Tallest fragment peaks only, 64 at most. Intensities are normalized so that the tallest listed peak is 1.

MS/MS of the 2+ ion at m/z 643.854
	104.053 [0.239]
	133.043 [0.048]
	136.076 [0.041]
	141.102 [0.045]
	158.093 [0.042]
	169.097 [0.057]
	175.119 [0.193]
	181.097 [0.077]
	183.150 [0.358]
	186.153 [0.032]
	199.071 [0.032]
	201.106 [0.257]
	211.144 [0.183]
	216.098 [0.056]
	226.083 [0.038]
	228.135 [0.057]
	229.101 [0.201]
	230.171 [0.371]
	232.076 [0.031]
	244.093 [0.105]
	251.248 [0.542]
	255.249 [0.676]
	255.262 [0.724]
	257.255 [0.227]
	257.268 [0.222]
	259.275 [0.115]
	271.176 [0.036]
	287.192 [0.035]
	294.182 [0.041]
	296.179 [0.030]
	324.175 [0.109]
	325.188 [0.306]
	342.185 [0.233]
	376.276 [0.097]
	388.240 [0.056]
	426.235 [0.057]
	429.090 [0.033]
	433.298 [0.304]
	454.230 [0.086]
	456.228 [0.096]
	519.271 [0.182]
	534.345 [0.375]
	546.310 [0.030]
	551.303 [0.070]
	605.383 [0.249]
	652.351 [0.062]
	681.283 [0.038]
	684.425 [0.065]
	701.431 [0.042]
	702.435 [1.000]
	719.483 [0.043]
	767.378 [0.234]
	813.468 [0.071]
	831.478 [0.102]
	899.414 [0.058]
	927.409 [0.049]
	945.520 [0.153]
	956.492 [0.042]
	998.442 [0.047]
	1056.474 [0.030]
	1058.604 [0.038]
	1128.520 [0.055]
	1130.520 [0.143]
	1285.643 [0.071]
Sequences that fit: {"MPINEPATGK(tmt)": "99%"}
Molecular formula: C53[13C]4H96N13[15N]O17S
Calculated mass: 1285.6903 Da
Explained intensity: 45%
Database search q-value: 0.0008
Neutral mass: 1285.693 Da
Annotation:
y5	702.435
y3	534.345
whole tag	230.171
internal PIN	325.188
y2	433.298
a2	201.106
y4	605.383
imm(M)	104.053
b3	342.185
b2	229.101
y7	945.520
b3-H2O	324.175
y6	831.478
y1	376.276
b4	456.228
internal PINE	454.230
y6-H2O	813.468
y5-H2O	684.425
y8	1058.604

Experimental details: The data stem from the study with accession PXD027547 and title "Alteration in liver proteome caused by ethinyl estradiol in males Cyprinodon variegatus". Source organism: Cyprinodon variegatus. Sample conditions: run type: fraction series; material: liver; sex: male; TMT mix: 5 ethinyl estradiol 100 ng/L pools and 5 solvent control (DMSO) pools; time: 7 days exposure. Protease: trypsin. Mass spectrometer used: LTQ Orbitrap Elite.